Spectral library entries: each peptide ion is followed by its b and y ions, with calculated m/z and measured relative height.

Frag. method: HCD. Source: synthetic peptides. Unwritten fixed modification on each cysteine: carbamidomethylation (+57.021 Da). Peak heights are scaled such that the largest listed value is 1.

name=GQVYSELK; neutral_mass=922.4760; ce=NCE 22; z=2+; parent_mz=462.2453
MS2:
147.113, 0.030 <y1>
186.087, 0.690 <b2>
260.197, 0.070 <y2>
285.156, 0.170 <b3>
320.171, 0.010 <y5++>
369.705, 0.030 <y6++>
389.239, 0.020 <y3>
433.735, 0.020 <y7++>
448.219, 0.010 <b4>
476.271, 0.150 <y4>
639.335, 0.700 <y5>
738.403, 1.000 <y6>

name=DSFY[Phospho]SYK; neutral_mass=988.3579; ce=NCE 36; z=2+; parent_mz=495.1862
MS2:
147.113, 0.390 <y1>
203.066, 0.150 <b2>
310.176, 0.300 <y2>
394.157, 0.100 <y5++>
397.208, 0.430 <y3>
640.238, 1.000 <y4>
787.306, 0.360 <y5>
874.338, 0.050 <y6>

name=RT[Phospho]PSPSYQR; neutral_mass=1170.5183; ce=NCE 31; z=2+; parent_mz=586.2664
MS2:
175.119, 0.120 <y1>
338.122, 0.790 <b2>
650.326, 0.100 <y5>
737.358, 0.030 <y6>
834.410, 1.000 <y7>
997.414, 0.060 <b8>
1015.424, 0.010 <y8>

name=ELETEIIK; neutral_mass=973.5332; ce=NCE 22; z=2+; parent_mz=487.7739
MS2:
147.113, 0.600 <y1>
243.134, 0.180 <b2>
260.197, 0.420 <y2>
366.711, 0.140 <y6++>
372.177, 0.020 <b3>
373.281, 0.280 <y3>
423.253, 0.060 <y7++>
473.224, 0.020 <b4>
502.324, 0.380 <y4>
603.371, 1.000 <y5>
732.414, 0.920 <y6>
845.498, 0.030 <y7>

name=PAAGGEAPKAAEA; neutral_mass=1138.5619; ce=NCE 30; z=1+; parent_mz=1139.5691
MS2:
219.098, 0.030 <y2>
297.156, 0.050 <b4>
354.177, 0.040 <b5>
483.220, 0.080 <b6>
489.267, 0.070 <y5>
554.257, 0.230 <b7>
586.320, 1.000 <y6>
651.310, 0.040 <b8>
657.357, 0.260 <y7>
779.405, 0.090 <b9>
843.421, 0.090 <y9>
850.442, 0.340 <b10>
921.479, 0.250 <b11>
1050.521, 0.240 <b12>

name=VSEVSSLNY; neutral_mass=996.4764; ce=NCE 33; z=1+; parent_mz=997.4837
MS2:
182.081, 0.030 <y1>
187.108, 0.230 <b2>
296.124, 0.290 <y2>
316.150, 1.000 <b3>
409.208, 0.030 <y3>
415.219, 0.330 <b4>
502.251, 0.150 <b5>
583.272, 0.030 <y5>
589.283, 0.060 <b6>
702.367, 0.040 <b7>
816.410, 0.010 <b8>

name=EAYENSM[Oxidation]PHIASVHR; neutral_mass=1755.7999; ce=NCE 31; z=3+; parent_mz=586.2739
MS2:
175.119, 0.250 <y1>
201.087, 0.210 <b2>
312.178, 0.100 <y2>
364.150, 0.040 <b3>
410.233, 0.120 <y7++>
458.759, 0.650 <y8++>
498.278, 0.130 <y4>
532.277, 0.130 <y9++>
569.315, 0.460 <y5>
575.793, 0.460 <y10++>
632.814, 1.000 <y11++>
682.399, 0.310 <y6>
697.336, 0.780 <y12++>
778.867, 0.440 <y13++>
814.386, 0.060 <y14++>
819.458, 0.060 <y7>
916.511, 0.730 <y8>

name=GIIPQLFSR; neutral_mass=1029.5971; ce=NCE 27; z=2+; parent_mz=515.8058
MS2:
171.113, 0.130 <b2>
284.197, 0.090 <b3>
374.211, 0.950 <y6++>
409.219, 0.030 <y3>
430.753, 0.140 <y7++>
522.303, 0.070 <y4>
650.362, 0.050 <y5>
747.415, 1.000 <y6>
860.499, 0.060 <y7>

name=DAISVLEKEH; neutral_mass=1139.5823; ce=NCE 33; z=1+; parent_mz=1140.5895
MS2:
156.077, 1.000 <y1>
285.119, 0.190 <y2>
300.155, 0.250 <b3>
387.187, 0.390 <b4>
413.214, 0.340 <y3>
486.256, 0.150 <b5>
542.257, 0.330 <y4>
599.340, 0.260 <b6>
655.341, 0.310 <y5>
728.383, 0.080 <b7>
841.441, 0.120 <y7>
985.520, 0.540 <b9>

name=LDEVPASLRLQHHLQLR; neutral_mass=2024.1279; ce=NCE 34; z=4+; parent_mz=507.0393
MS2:
175.119, 0.070 <y1>
229.118, 0.190 <b2>
333.706, 0.110 <y5++>
358.161, 0.070 <b3>
402.235, 0.030 <y6++>
416.262, 0.040 <y3>
491.292, 0.020 <y12+++>
523.643, 0.800 <y13+++>
529.346, 0.100 <y4>
556.665, 0.020 <y14+++>
600.857, 0.010 <y9++>
657.399, 0.030 <y10++>
666.405, 0.050 <y5>
700.915, 0.180 <y11++>
736.434, 0.300 <y12++>
784.960, 1.000 <y13++>
803.464, 0.020 <y6>
834.494, 0.040 <y14++>

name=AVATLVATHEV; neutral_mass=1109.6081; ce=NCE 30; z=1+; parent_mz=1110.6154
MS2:
343.198, 0.190 <b4>
384.188, 1.000 <y3>
456.282, 0.700 <b5>
485.235, 0.740 <y4>
555.350, 0.400 <b6>
556.273, 0.580 <y5>
626.387, 0.260 <b7>
655.341, 0.300 <y6>
864.494, 0.380 <b9>
993.536, 0.630 <b10>